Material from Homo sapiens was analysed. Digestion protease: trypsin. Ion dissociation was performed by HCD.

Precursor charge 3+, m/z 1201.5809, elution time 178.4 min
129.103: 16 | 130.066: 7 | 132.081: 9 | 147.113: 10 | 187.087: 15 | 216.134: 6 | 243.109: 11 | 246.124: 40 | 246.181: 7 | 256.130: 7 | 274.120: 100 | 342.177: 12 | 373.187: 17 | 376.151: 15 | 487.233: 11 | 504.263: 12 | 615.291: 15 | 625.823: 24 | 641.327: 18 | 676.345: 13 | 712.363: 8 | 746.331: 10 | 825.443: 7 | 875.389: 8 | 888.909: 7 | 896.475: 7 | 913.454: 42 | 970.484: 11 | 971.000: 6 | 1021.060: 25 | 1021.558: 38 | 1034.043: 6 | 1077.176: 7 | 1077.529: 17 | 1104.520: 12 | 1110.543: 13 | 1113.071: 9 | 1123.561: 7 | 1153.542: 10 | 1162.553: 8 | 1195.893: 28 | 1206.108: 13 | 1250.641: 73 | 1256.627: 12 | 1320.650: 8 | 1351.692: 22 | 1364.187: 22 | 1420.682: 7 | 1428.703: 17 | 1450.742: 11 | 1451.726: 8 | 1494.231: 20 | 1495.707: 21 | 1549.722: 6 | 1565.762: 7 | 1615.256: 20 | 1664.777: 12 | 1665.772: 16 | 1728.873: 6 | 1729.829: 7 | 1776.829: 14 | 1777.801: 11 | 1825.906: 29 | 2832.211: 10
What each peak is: 129.10 is y_1-H2O, 147.11 is y_1, 216.13 is int. SK, 243.11 is int. NQ, 246.12 is a_2, 246.18 is y_2, 274.12 is b_2, 342.18 is int. VNQ, 373.19 is b_3, 376.15 is int. PYD, 487.23 is b_4, 504.26 is y_4, 615.29 is b_5, 625.82 is y_11²⁺, 641.33 is y_5, 676.35 is y_12²⁺, 712.36 is y_6, 746.33 is b_6, 825.44 is y_7, 875.39 is b_7, 888.91 is b_16²⁺, 896.48 is y_8, 913.45 is y_16²⁺, 1034.04 is y_18²⁺, 1113.07 is y_20²⁺, 1206.11 is y_22²⁺, 1250.64 is y_11, 1256.63 is y_23²⁺, 1320.65 is y_24²⁺, 1351.69 is y_12, 1364.19 is y_25²⁺, 1428.70 is y_26²⁺, 1450.74 is y_13, 1494.23 is y_27²⁺, 1549.72 is b_28²⁺, 1565.76 is y_14, 1615.26 is y_29²⁺, 1664.78 is y_30²⁺, 1728.87 is y_15, 1776.83 is b_16, 1825.91 is y_16
Peptide call: SWVNQMESQTGEASKLPYDVTPEQALAHEEVK with an M+1 precursor, probable
PTMs: none
Formula: C156H241N41O55S
Theoretical neutral mass: 3600.7042 Da
Share of listed intensity explained: 71%
Bond coverage: 24 of 31
Protein: Ras GTPase-activating-like protein IQGAP1 (IQGAP1, P46940)
Location: 1097-1128
Species: Homo sapiens
Neutral mass: 3601.721 Da (M+1 peak)
Residues the ladder does not order: S1-W2, G11-E12, A13-S14, K15-L16, P22-Q24